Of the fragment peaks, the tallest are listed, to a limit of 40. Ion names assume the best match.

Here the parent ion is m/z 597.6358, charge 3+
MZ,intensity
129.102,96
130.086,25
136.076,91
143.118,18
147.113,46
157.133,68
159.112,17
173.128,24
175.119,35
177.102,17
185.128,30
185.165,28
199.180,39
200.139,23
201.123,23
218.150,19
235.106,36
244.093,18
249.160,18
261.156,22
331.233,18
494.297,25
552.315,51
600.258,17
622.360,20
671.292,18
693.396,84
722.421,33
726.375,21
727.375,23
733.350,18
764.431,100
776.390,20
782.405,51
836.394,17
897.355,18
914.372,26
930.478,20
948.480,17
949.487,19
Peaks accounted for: 147.113 is y1, 218.150 is y2, 331.233 is y3, 494.297 is y4, 622.360 is y5, 693.396 is y6, 764.431 is y7, 600.258 is b5, 671.292 is b6, 914.372 is b8, 129.102 is y1-H2O, 130.086 is y1-NH3, 200.139 is y2-H2O, 201.123 is y2-NH3, 897.355 is b8-NH3, 157.133 is internal LA-CO, 185.128 is internal LA, 244.093 is internal EN, 136.076 is imm(Y)
Leading candidate: VNQEEAENLAAQYLAK (secure, 99%)
Modifications: none | Calculated monoisotopic mass: 1789.8846 Da | Share of listed intensity explained: 58% | Backbone bonds with an ion: 10 of 15 | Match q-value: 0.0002 | Measured neutral mass: 1789.886 Da

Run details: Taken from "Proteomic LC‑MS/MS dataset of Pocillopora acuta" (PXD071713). The sample material stems from Pocillopora acuta. Enzyme used for proteolysis: trypsin. MS instrument: Q Exactive HF | fragmentation: HCD.